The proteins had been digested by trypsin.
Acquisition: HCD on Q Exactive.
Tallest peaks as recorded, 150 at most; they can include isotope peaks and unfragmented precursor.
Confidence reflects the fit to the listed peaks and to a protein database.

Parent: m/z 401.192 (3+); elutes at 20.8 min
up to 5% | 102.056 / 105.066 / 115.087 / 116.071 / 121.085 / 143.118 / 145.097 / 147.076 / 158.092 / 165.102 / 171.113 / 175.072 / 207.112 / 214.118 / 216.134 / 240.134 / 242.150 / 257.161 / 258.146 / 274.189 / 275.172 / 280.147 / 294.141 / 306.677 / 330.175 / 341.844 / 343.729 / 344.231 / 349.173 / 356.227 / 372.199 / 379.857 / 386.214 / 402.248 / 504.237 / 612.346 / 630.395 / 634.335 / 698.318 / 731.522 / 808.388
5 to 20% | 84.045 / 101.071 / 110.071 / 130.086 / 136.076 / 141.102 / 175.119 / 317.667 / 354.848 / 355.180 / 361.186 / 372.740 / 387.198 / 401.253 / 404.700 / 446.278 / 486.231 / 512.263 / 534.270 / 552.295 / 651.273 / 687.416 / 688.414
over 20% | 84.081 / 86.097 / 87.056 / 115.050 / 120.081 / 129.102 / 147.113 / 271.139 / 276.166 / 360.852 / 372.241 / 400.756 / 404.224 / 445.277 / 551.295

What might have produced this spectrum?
{"SK(+114.04)SSM(+15.99)FQTR": "near certain, 99%"}

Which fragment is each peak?
84.045 (imm. Q-NH3), 101.071 (imm. Q), 120.081 (imm. F), 121.085 (imm. F isotope), 158.092 (y1-NH3), 175.119 (y1), 276.166 (y2), 330.175 (b2), 379.857 (parent-CH4SO+++), 386.214 (y3-H2O), 387.198 (y3-NH3), 404.224 (y3), 486.231 (b4-H2O), 504.237 (b4), 534.270 (y4-NH3), 551.295 (y4), 552.295 (y4 isotope), 651.273 (b5), 698.318 (y5), 808.388 (y7-CH4SO)